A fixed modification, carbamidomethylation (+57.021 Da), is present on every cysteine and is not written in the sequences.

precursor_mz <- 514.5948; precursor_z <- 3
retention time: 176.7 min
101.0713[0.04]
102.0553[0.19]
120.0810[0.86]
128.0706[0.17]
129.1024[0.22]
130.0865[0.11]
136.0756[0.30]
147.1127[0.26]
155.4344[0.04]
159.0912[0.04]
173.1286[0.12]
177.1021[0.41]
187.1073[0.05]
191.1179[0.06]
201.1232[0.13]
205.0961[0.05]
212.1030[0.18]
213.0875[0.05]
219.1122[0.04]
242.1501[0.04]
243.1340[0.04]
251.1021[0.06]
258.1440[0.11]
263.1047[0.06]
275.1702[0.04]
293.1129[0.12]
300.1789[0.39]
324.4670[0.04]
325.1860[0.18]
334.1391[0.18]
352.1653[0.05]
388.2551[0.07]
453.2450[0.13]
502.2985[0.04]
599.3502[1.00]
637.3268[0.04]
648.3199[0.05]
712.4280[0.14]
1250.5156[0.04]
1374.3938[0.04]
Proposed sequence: GFFADYEIPNLQK 99%
Modifications: none; Formula: C73H104N16O21; Theoretical neutral mass: 1540.7562 Da; Precursor mass error: +4.1 ppm; Bonds covered: 8 of 12; Species: Homo sapiens; Residues the ladder does not order: G1-F2, A4-E7
Explained peaks: 147.1127 = y1+ | 275.1702 = y2+ | 388.2551 = y3+ | 502.2985 = y4+ | 599.3502 = y5+ | 300.1789 = y5++ | 712.4280 = y6+ | 205.0961 = b2+ | 352.1653 = b3+ | 129.1024 = y1-H2O+ | 130.0865 = y1-NH3+ | 258.1440 = y2-NH3+ | 177.1021 = a2+ | 191.1179 = internal-FA-CO | 212.1030 = internal-PN | 219.1122 = internal-FA | 242.1501 = internal-LQ | 243.1340 = internal-EI | 293.1129 = internal-YE | 325.1860 = internal-IPN | 334.1391 = internal-FAD | 453.2450 = internal-PNLQ | 101.0713 = imm. Q | 102.0553 = imm. E | 120.0810 = imm. F | 136.0756 = imm. Y

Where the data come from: The biological source of the sample is Homo sapiens. Sample details: material: colorectal tissue, microdissected cells (FFPE); clinical group: cancer. The sample was digested using trypsin. The method of fragmentation was HCD.